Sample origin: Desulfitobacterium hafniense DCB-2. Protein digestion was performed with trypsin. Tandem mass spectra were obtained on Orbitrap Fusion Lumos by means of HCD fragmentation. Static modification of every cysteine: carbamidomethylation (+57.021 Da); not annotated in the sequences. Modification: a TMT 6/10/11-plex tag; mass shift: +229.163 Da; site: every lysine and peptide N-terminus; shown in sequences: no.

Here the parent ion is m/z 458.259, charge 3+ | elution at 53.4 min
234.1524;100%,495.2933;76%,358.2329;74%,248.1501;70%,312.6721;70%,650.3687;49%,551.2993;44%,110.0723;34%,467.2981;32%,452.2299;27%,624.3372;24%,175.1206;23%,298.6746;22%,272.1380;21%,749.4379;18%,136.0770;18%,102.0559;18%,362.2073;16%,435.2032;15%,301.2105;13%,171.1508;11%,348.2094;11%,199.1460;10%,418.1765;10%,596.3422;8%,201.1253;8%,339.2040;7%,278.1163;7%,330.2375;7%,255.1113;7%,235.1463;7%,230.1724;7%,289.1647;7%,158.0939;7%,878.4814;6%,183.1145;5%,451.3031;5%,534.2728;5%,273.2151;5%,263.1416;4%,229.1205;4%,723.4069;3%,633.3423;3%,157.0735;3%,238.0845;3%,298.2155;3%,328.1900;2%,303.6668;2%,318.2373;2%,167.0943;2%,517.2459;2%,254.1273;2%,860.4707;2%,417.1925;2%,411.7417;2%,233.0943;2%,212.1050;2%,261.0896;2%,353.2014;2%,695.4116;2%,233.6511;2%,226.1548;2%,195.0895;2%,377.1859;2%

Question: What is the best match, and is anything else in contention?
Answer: AGHEVVVYNR
Chance of being right: 99%

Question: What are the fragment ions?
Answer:
y(1) 175.12
y(2) 289.16
y(3) 452.23
y(4) 551.30
y(5) 650.37
y(6) 749.44
y(7) 878.48
b(1) 301.21
b(2) 358.23
b(3) 495.29
b(3)++ 248.15
b(4) 624.34
b(4)++ 312.67
b(5) 723.41
b(5)++ 362.21
b(6)++ 411.74
y(1)-NH3 158.09
y(2)-NH3 272.14
y(3)-NH3 435.20
y(4)-NH3 534.27
y(5)-NH3 633.34
y(7)-H2O 860.47
b(4)-H2O++ 303.67
b(5)-H2O++ 353.20
a(1) 273.22
a(2) 330.24
a(3) 467.30
a(4) 596.34
a(5) 695.41
internal GH-CO 167.09
internal VV-CO 171.15
internal GH 195.09
internal VV 199.15
internal EV-CO 201.13
internal EV 229.12
internal VY-CO 235.15
internal VY 263.14
internal YN 278.12
internal VVV 298.22
internal EVV 328.19
internal VYN 377.19
immonium E 102.06
immonium H 110.07
immonium Y 136.08
whole tag 230.17

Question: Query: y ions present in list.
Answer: y1, y2, y3, y4, y5, y6 and y7.

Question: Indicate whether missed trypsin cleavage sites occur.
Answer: No site was missed.

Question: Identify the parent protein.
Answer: 2-hydroxy-3-oxopropionate reductase (Dhaf_1173, B8G116), residues 22 to 31.